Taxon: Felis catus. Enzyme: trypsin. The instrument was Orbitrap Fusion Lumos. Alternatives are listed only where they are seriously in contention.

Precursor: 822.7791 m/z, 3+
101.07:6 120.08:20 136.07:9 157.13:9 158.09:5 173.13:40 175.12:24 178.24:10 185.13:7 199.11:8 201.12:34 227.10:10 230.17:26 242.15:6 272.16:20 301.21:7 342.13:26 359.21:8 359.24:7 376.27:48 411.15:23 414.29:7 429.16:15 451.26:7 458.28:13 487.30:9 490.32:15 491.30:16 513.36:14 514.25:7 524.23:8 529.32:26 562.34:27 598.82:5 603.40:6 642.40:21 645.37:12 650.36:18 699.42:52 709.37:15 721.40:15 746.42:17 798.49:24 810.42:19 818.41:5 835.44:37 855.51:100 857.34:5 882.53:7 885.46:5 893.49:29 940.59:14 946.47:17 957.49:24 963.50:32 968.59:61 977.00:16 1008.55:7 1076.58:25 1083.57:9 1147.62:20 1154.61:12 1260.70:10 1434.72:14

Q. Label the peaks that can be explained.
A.
m/z 376.27: y1
m/z 491.30: y2
m/z 562.34: y3
m/z 709.37: y4
m/z 810.42: y5
m/z 957.49: y6
m/z 359.21: b1
m/z 458.28: b2
m/z 529.32: b3
m/z 642.40: b4
m/z 699.42: b5
m/z 798.49: b6
m/z 855.51: b7
m/z 968.59: b8
m/z 645.37: y4-64
m/z 746.42: y5-64
m/z 893.49: y6-64
m/z 1434.72: y11-64
m/z 940.59: a8
m/z 157.13: int(AL-28)
m/z 173.13: int(SI-28)
m/z 185.13: int(AL)
m/z 199.11: int(PE-28)
m/z 201.12: int(SI)
m/z 227.10: int(PE)
m/z 242.15: int(ALG)
m/z 342.13: int(PED)
m/z 429.16: int(PEDS)
m/z 120.08: immonium F
m/z 230.17: intact tag

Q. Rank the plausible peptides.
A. (tmt)-EVALGVGIPEDSIFTM(ox)ADK(tmt)
Assignment confidence: 99%

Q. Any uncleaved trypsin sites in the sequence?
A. None present.

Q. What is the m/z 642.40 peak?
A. The ion at m/z 642.40 is b4, corresponding to the first 4 residues (EVAL), charge 1+.

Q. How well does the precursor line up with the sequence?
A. Calc. m/z 822.7783, error +1.0 ppm.